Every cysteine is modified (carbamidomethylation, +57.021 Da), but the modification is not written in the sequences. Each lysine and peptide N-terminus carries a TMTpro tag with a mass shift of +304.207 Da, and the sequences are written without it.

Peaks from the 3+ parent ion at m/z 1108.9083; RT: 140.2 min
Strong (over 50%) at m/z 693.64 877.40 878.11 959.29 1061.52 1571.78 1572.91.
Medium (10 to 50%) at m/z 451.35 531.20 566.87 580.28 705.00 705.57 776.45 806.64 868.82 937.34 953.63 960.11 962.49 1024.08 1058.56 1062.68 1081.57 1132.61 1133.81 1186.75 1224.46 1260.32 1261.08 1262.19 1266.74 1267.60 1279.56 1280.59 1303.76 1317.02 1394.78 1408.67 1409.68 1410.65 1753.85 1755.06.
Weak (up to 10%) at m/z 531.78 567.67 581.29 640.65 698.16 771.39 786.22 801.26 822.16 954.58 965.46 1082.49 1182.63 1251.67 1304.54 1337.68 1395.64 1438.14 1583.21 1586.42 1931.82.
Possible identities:
1. VEN(+0.98)GAWVAFEYPDFQGQQFILEK (0.90)
PTMs: deamidation on N3
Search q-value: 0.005
Protein's organism: Mus musculus
Marked peaks:
mz,ion
451.35,y1
566.87,b8++
580.28,y2
693.64,y3
698.16,y9++
705.00,b10++
771.39,y10++
776.45,b5
786.22,b11++
806.64,y4
877.40,y12++
953.63,y5
954.58,y5 13C
959.29,y13++
962.49,b6
1058.56,b16++
1061.52,b7
1062.68,b7 13C
1081.57,y6
1082.49,y6 13C
1132.61,b8 or y16++
1186.75,b18++
1260.32,b19++
1266.74,y8
1267.60,y8 13C
1279.56,b9
1280.59,b9 13C
1317.02,b20++
1394.78,y9
1395.64,y9 13C
1408.67,b10
1438.14,b22++
1571.78,b11
1572.91,b11 13C
1753.85,y12

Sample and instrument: organism=Mus musculus. Conditions of this sample: material: retina; mixed conditions: nine mouse strains at 4, 12 and 18 months, both sexes, plus pooled carrier channel. The peptides come from proteins digested with trypsin. Mass spectrometer: Orbitrap Eclipse. Fragmentation method: CID. Expect fragment mass errors of up to 0.5 m/z.